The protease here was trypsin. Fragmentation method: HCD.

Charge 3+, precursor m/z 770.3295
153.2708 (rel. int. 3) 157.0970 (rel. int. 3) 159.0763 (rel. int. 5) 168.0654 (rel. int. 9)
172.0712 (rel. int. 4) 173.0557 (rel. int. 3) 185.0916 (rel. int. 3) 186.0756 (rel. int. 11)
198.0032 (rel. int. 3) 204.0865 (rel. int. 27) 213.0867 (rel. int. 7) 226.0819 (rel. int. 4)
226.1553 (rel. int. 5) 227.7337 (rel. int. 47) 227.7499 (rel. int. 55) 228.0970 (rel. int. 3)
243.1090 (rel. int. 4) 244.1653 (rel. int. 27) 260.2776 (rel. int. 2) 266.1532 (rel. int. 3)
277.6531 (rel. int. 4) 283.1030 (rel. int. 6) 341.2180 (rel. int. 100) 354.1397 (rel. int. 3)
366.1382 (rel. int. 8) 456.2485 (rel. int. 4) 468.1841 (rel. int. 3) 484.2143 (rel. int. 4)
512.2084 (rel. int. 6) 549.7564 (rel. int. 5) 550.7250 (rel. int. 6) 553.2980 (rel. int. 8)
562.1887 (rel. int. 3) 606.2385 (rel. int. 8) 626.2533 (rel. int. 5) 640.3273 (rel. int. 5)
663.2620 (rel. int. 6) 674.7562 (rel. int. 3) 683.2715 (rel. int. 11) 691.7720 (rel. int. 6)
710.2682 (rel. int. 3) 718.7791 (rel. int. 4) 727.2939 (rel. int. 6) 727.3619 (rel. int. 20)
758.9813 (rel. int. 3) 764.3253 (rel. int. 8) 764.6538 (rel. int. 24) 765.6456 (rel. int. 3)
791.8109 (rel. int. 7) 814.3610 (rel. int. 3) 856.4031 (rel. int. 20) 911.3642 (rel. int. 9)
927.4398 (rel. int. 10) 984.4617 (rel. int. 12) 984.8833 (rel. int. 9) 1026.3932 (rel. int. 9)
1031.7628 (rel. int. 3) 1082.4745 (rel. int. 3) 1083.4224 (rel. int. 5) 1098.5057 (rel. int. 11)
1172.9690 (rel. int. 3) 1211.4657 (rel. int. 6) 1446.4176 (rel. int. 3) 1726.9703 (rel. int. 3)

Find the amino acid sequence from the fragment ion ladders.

Neutral precursor mass: 2307.967 Da, from m/z 770.3295 at charge 3+.

Series: y; read from: C-terminus; start: water plus a proton (19.018):
y2 244.1653: +225.1475 = possibly K + P (order not shown)
y3 341.2180: +97.0527 = P
y4 456.2485: +115.0305 = D
y5 553.2980: +97.0495 = P
y6 640.3273: +87.0293 = S
y7 727.3619: +87.0346 = S
y8 856.4031: +129.0412 = E
y9 927.4398: +71.0367 = A
y10 984.4617: +57.0219 = G
y11 1098.5057: +114.0440 = N
Taking the last y ion from MH+ leaves 1210.47 = a gap, not read here

b ladder as read from the N-terminus, with a proton (1.007) as the base:
b2 159.0763: +158.0690 = possibly A + S, or G + T (order not shown)
b? 512.2084: +353.1321 = a gap, not read here
b? 626.2533: +114.0449 = N
b? 683.2715: +57.0182 = G
b? 911.3642: +228.0927 = possibly D + L/I, or E + V, or M + P, or N + N (order not shown)
b? 1026.3932: +115.0290 = D
b? 1083.4224: +57.0292 = G
b? 1211.4657: +128.0433 = Q

That gives <gap 158.0690><gap 353.1321>NG<gap 228.0927>DGQNGAESSPDP<gap 225.1475>; these steps do not settle the rest.

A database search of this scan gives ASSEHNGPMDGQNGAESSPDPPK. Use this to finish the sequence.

AS accounts for the 158.0690 gap (calc. 158.069).
SEH accounts for the 353.1321 gap (calc. 353.134).
PM accounts for the 228.0927 gap (calc. 228.093).
PK accounts for the 225.1475 gap (calc. 225.148).
Its calculated mass is 2307.966 Da, and the precursor gives 2307.967.

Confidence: very high, 99%
Annotation: y3 = 341.2180, y2 = 244.1653, prec-NH3³⁺ = 764.6538, y8 = 856.4031, y7 = 727.3619, y10 = 984.4617, y11 = 1098.5057, b7 = 683.2715, y9 = 927.4398, b10 = 1026.3932, b9 = 911.3642, b20²⁺ = 984.8833, b12²⁺ = 606.2385, y5 = 553.2980, prec-H2O³⁺ = 764.3253, b16²⁺ = 791.8109, int PD = 213.0867, b14²⁺ = 691.7720, b15²⁺ = 727.2939, b5 = 512.2084, b12 = 1211.4657, b13²⁺ = 663.2620, b2 = 159.0763, y6 = 640.3273, y2-H2O = 226.1553, y11²⁺ = 549.7564, b11 = 1083.4224, b6 = 626.2533, int NG = 172.0712, a5 = 484.2143, b15-NH3²⁺ = 718.7791, int QN = 243.1090, y4 = 456.2485, int SP-CO = 157.0970, b3-H2O = 228.0970, int DG = 173.0557, int SEHN = 468.1841, int SEH = 354.1397, int SP = 185.0916